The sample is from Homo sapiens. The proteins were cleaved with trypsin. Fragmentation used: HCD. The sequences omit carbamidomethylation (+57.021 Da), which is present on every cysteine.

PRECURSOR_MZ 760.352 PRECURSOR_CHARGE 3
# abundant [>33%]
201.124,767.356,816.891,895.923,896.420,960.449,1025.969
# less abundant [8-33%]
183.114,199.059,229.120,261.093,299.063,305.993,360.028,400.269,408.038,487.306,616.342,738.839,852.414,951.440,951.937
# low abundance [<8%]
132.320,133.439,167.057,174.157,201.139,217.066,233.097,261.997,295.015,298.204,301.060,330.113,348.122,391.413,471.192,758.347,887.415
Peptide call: EVMESAVGNSSGSGQNEESPRK - probable
Mods: none | Explained intensity: 81% | Bonds covered: 10 of 21 | From protein: F-box only protein 28 (FBXO28, Q9NVF7) | Neutral mass: 2278.034 Da | Residues the ladder does not order: E1-V2, N9-E17, P20-K22
Annotation:
  767.36 y15++
  896.42 y18++ isotope
  816.89 y16++
  895.92 y18++
  201.12 a2
  1025.97 y20++
  960.45 y19++
  261.09 internal-ME
  229.12 b2
  852.41 y17++
  951.94 y19-NH3++
  738.84 y14++
  951.44 y19-H2O++
  400.27 y3
  616.34 y5
  487.31 y4
  887.42 y18-NH3++
  233.10 internal-ME-CO
  758.35 y15-H2O++
  471.19 b4-H2O